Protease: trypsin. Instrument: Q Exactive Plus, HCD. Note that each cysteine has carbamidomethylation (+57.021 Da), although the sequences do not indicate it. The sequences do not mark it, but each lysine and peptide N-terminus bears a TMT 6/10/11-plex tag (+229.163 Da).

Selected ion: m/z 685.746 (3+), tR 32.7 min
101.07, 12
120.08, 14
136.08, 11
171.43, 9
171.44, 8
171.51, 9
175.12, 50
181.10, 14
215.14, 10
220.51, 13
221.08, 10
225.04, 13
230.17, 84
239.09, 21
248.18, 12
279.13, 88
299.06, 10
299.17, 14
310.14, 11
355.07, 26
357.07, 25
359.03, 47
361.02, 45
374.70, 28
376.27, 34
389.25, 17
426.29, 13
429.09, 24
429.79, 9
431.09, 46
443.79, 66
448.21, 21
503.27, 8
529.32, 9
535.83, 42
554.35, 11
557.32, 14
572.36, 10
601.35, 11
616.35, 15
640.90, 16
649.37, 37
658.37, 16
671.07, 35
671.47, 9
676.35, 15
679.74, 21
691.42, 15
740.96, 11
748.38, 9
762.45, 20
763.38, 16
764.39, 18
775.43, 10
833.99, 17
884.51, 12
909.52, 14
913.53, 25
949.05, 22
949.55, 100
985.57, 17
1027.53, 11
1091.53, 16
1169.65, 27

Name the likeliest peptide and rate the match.
PTTKPSPITVGETLR (very strong)

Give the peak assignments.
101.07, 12 ?
120.08, 14 ?
136.08, 11 ?
171.43, 9 ?
171.44, 8 ?
171.51, 9 ?
175.12, 50 y1
181.10, 14 ?
215.14, 10 ?
220.51, 13 ?
221.08, 10 ?
225.04, 13 ?
230.17, 84 intact tag
239.09, 21 ?
248.18, 12 ?
279.13, 88 ?
299.06, 10 ?
299.17, 14 ?
310.14, 11 ?
355.07, 26 ?
357.07, 25 ?
359.03, 47 ?
361.02, 45 ?
374.70, 28 ?
376.27, 34 ?
389.25, 17 y3
426.29, 13 ?
429.09, 24 ?
429.79, 9 ?
431.09, 46 ?
443.79, 66 b4++
448.21, 21 ?
503.27, 8 ?
529.32, 9 b3
535.83, 42 b6++
554.35, 11 ?
557.32, 14 ?
572.36, 10 ?
601.35, 11 ?
616.35, 15 ?
640.90, 16 b8++
649.37, 37 ?
658.37, 16 ?
671.07, 35 ?
671.47, 9 ?
676.35, 15 ?
679.74, 21 precursor-H2O+++
691.42, 15 b9++
740.96, 11 b10++
748.38, 9 ?
762.45, 20 ?
763.38, 16 ?
764.39, 18 ?
775.43, 10 y7
833.99, 17 b12++
884.51, 12 b13++
909.52, 14 ?
913.53, 25 ?
949.05, 22 ?
949.55, 100 ?
985.57, 17 y9
1027.53, 11 ?
1091.53, 16 ?
1169.65, 27 y11

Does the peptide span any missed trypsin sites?
Count: 0.

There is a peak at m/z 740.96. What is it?
m/z 740.96 is labelled b10++, which refers to the first 10 residues (PTTKPSPITV), charge 2+.